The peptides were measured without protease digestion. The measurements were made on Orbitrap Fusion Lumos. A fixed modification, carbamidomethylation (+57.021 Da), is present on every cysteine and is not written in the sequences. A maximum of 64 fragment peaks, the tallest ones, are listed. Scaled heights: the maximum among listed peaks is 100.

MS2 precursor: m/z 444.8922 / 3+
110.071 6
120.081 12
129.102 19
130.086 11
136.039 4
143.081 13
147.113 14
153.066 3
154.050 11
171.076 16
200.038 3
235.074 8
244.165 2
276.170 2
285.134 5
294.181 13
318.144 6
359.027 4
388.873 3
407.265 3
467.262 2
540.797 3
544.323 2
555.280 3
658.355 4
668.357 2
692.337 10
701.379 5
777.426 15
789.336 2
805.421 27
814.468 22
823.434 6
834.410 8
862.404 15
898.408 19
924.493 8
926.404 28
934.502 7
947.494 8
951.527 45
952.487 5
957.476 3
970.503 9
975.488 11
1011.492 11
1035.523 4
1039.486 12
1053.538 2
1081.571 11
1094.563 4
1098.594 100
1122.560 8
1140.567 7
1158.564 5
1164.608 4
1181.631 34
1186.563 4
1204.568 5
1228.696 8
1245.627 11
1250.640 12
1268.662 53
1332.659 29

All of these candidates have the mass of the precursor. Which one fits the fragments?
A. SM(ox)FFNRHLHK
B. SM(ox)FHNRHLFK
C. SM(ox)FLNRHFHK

It is B, SM(ox)FHNRHLFK. Count of matched b and y ions: 6 for A, 12 for B and 6 for C.

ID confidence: confident, 99%
Annotated peaks: 1098.59: y8+, 951.53: y7+, 1181.63: y9-CH4SO+, 1332.66: precursor+, 926.40: b7+, 814.47: y6+, 129.10: y1-H2O+, 898.41: a7+, 171.08: b2-CH4SO+, 862.40: b7-CH4SO+, 147.11: y1+, 294.18: y2+, 1039.49: b8+, 120.08: imm F, 1081.57: y8-NH3+, 1245.63: y9+, 1011.49: a8+, 975.49: b8-CH4SO+, 130.09: y1-NH3+, 235.07: b2+, 1122.56: b9-CH4SO+, 934.50: y7-NH3+, 110.07: imm H, 318.14: b3-CH4SO+, 285.13: internal-FH, 1158.56: a9+, 1186.56: b9+, 407.27: y3+, 555.28: internal-FHNR, 544.32: y4+, 276.17: y2-H2O+